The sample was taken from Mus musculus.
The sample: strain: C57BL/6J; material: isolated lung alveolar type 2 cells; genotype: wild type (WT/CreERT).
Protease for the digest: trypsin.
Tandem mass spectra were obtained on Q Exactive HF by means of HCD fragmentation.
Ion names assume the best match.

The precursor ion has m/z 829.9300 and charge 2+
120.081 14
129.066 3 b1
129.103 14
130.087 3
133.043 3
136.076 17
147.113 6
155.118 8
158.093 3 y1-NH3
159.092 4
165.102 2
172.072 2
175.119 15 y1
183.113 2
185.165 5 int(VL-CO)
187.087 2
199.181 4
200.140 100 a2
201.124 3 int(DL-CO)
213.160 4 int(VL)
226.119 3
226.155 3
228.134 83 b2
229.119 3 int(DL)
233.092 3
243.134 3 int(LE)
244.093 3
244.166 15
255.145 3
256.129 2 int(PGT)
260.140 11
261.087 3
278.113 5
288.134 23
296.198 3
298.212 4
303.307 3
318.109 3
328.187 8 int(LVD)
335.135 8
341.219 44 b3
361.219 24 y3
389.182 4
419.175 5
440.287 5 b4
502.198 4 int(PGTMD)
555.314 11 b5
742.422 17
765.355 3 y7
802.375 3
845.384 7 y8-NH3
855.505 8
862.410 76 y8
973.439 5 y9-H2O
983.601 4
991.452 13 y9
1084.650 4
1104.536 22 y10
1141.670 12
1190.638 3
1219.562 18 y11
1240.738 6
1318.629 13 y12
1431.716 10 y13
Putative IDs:
1) [+57.0215]-AVLVDLEPGTMDSVR (probable)
Cleavages seen: 10 of 14